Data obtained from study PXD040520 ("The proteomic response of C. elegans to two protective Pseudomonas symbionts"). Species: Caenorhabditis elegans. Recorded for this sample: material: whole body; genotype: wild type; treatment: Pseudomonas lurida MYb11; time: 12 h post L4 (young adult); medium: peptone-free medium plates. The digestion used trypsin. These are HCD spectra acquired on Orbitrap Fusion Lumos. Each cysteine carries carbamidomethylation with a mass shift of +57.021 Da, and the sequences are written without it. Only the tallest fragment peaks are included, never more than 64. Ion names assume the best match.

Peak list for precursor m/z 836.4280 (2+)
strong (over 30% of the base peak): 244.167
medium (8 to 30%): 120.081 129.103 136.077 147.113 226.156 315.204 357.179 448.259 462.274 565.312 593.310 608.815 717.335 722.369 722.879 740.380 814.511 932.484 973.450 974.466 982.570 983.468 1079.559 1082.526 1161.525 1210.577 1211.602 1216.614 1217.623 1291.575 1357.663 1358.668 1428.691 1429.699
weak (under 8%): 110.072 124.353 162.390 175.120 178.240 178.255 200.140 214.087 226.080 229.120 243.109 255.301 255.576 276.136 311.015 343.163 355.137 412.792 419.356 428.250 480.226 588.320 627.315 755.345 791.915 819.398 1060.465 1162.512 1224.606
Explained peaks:
110.072  imm. H
120.081  imm. F
129.103  y1-H2O
147.113  y1
226.156  y2-H2O
229.120  b2
244.167  y2
276.136  QF internal
315.204  y3
343.163  NEV internal
357.179  b4
462.274  y4
565.312  a6
593.310  b6
608.815  y10++
722.369  y13++
740.380  b7
932.484  y8
983.468  b9
1079.559  y9
1082.526  b10
1210.577  b11
1216.614  y10
1357.663  b12
1358.668  b12 isotope
1428.691  b13
Sequences that fit:
#1 LDAGVHFNEVQFAPK, 99%
PTMs: none
Elemental formula: C77H114N20O22
Calculated mass: 1670.8417 Da
Precursor error: -0.1 ppm
Bond coverage: 11 of 14
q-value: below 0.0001
From protein: Eukaryotic translation initiation factor 3 subunit B (eif-3.B, Q9XWI6)
Protein's organism: Caenorhabditis elegans
Measured neutral mass: 1670.841 Da